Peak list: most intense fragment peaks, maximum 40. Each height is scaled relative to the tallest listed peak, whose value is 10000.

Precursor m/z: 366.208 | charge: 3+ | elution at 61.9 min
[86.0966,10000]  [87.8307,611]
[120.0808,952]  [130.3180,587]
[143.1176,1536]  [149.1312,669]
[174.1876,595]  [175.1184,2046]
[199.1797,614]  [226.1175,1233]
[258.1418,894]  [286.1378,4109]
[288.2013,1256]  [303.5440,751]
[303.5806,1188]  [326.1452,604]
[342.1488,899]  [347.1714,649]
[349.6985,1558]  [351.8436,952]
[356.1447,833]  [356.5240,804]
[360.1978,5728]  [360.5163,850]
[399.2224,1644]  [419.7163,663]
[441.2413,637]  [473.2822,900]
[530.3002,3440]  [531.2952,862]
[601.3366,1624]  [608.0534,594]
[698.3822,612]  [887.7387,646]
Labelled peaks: 86.0966: Imm-L/I; 360.1978: y_3; 286.1378: b_3; 530.3002: y_5; 175.1184: y_1; 399.2224: b_4; 601.3366: y_6; 349.6985: y_7^2+; 226.1175: internal PAG; 473.2822: y_4; 258.1418: a_3; 698.3822: y_7
Putative IDs:
#1 DGLLPAGLGQR | 99%
Elemental formula: C47H81N15O15
Calculated mass: 1095.6037 Da
Explained intensity: 66%
Cleavages seen: 7 of 10
From protein: Epiplakin 1 (EPPK1, A0A3Q1LMV9)
Location: 1267-1277
Measured neutral mass: 1095.602 Da
Residues whose order the peaks leave open: D1-L3, G9-Q10

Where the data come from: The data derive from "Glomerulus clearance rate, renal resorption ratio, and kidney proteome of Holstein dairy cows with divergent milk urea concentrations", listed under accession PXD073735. The sample under study is from Bos taurus. Sample details: strain: German Holstein; material: kidney cortex and medulla; medium: total mixed ration, 15% crude protein. Enzyme: trypsin. Instrument | Q Exactive HF.